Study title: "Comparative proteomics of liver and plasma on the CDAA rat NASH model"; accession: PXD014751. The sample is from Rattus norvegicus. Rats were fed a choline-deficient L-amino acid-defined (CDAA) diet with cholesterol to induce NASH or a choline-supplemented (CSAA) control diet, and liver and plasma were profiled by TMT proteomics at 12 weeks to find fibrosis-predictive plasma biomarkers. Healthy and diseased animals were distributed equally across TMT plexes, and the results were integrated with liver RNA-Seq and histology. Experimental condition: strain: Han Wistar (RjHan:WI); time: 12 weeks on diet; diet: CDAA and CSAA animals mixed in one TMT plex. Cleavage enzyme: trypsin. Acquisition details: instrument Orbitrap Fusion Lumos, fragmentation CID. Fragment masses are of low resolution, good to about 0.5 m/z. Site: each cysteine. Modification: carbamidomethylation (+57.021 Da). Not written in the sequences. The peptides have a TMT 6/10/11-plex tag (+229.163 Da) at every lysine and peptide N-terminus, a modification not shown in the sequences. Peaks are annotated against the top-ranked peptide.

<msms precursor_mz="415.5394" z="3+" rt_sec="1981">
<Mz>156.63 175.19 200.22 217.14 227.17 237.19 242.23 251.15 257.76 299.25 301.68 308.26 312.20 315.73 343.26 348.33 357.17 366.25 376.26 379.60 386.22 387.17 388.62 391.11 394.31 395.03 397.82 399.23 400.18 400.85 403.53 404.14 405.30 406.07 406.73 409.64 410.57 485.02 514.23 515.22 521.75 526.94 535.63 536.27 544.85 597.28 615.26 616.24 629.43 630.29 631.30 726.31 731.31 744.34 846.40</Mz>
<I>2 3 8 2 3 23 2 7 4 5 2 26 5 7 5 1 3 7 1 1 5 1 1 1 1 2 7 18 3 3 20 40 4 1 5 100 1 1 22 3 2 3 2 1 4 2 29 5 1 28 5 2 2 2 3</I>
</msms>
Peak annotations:
175.19 y1+ +R
312.20 y2+ +H
399.23 y3+ +S
514.23 y4+ +D
257.76 y4++
615.26 y5+ +T
308.26 y5++
744.34 y6+ +E
404.14 b2+ +SS
630.29 b4+ +PE
315.73 b4++
731.31 b5+ +T
366.25 b5++
846.40 b6+ +D
726.31 y6-H2O+
386.22 b2-H2O+
357.17 b5-H2O++
409.64 p-H2O+++
387.17 b2-H2O+ 13C
400.18 y3+ 13C
405.30 b2+ 13C
515.22 y4+ 13C
616.24 y5+ 13C
631.30 b4+ 13C
Interpretation: SSPETDSHR
Certainty: secure
Modified residues: only the fixed ones; Calculated monoisotopic mass: 1243.5996 Da; Precursor error: -2.6 ppm; Explained intensity: 73%; Bond coverage: 7 of 8; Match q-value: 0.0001; Taxon: Rattus norvegicus